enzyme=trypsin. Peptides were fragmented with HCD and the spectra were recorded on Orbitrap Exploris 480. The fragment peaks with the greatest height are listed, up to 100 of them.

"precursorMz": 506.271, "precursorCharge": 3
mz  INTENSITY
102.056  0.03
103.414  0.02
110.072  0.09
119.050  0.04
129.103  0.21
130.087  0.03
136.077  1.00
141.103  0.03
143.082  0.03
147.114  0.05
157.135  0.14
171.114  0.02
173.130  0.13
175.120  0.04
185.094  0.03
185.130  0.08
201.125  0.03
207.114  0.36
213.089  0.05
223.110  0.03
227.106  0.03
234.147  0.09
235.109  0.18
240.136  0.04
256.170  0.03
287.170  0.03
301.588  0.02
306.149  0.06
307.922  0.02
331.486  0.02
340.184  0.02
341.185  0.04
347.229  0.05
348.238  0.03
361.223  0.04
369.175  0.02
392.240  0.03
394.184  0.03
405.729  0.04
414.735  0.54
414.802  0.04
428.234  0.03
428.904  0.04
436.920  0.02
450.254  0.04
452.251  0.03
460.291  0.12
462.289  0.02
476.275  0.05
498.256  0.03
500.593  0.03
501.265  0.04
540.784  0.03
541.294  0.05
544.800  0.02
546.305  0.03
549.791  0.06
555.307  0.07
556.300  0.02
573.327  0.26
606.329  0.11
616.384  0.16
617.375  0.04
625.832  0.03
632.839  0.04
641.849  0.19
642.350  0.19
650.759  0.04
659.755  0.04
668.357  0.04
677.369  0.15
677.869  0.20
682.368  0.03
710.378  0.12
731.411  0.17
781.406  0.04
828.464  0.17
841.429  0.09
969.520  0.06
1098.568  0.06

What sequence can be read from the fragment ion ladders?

The precursor is at m/z 506.271, its charge is 3+, and its neutral mass is 1515.791 Da.

Take water plus a proton (19.018) as the start and read the y series from the C-terminus:
y1 147.114: +128.096 = K
y2 234.147: +87.033 = S
y3 347.229: +113.082 = L/I
y4 476.275: +129.046 = E
y5 573.327: +97.052 = P
y6 710.378: +137.051 = H
y7 841.429: +131.051 = M
y8 969.520: +128.091 = K
y9 1098.568: +129.048 = E
Subtracting the last y ion from MH+: 418.23 = unidentified residues

Beginning at a proton (1.007), read the b ions from the N-terminus:
b2 235.109: +234.102 = a gap, perhaps A + Y, or F + S, or H + P
b3 306.149: +71.040 = A

The complement of y 1098.568 lies 113.09 from b 306.149: L/I

Result: (234.102 Da)ALEKMHPELSK, incomplete where a mass is shown. L is written for L/I.

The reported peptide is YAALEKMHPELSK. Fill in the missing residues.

- YA: calculated 234.100, observed 234.102
The whole peptide comes to 1515.776 Da, against 1515.791 measured.

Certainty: 0.99
Ions assigned:
  102.056 E immonium
  110.072 H immonium
  129.103 y1-H2O
  130.087 y1-NH3
  136.077 Y immonium
  143.082 AA internal
  147.114 y1
  157.135 AL-CO internal
  173.130 LS-CO internal
  185.130 AL internal
  201.125 LS internal
  207.114 a2
  227.106 PE internal
  234.147 y2
  235.109 b2
  287.170 y5^2
  306.149 b3
  347.229 y3
  428.234 y11^3
  476.275 y4
  500.593 p-NH3^3
  540.784 y9-H2O^2
  549.791 y9^2
  555.307 y5-H2O
  556.300 y5-NH3
  573.327 y5
  606.329 y10^2
  632.839 y11-H2O^2
  641.849 y11^2
  642.350 y11^2 M+1
  668.357 y12-H2O^2
  677.369 y12^2
  677.869 y12^2 M+1
  710.378 y6
  841.429 y7
  969.520 y8
  1098.568 y9